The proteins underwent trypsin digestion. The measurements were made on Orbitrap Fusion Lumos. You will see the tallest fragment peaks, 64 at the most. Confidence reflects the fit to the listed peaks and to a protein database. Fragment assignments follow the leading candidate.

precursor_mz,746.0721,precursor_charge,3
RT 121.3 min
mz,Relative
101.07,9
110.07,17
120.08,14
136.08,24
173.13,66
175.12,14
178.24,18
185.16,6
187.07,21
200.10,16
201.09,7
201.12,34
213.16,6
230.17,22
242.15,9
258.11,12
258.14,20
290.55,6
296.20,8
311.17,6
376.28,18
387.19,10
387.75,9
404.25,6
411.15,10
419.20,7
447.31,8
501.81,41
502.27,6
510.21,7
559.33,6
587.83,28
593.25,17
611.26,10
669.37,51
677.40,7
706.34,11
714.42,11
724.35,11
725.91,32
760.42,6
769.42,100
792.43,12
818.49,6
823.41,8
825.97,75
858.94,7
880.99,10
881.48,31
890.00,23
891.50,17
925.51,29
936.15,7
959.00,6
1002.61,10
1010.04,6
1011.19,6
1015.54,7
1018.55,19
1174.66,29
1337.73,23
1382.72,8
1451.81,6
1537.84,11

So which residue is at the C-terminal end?
Arginine, R.

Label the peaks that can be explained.
175.12 = y_1 +R; 387.75 = y_4^2 +ELK(+229.16); 1002.61 = y_6 +VE; 501.81 = y_6^2; 559.33 = y_7^2 +D; 1174.66 = y_8 +G; 587.83 = y_8^2; 1337.73 = y_9 +Y; 669.37 = y_9^2; 725.91 = y_10^2 +L; 1537.84 = y_11 +S; 769.42 = y_11^2; 825.97 = y_12^2 +L; 890.00 = y_13^2 +Q; 925.51 = y_14^2 +A; 1018.55 = y_16^2 +GE; 201.12 = b_2 +SL; 258.14 = b_3 +G; 387.19 = b_4 +E; 760.42 = y_11-H2O^2; 880.99 = y_13-H2O^2; 1010.04 = y_16-NH3^2; 173.13 = a_2; 187.07 = internal GE; 200.10 = internal AQ; 201.09 = internal EA; 242.15 = internal QL; 258.11 = internal GEA; 101.07 = Imm-Q; 136.08 = Imm-Y; 230.17 = cleaved tag

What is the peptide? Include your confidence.
#1 SLGEAQLSLYGDVEELK(+229.16)R	high

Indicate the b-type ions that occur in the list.
b2, b3 and b4.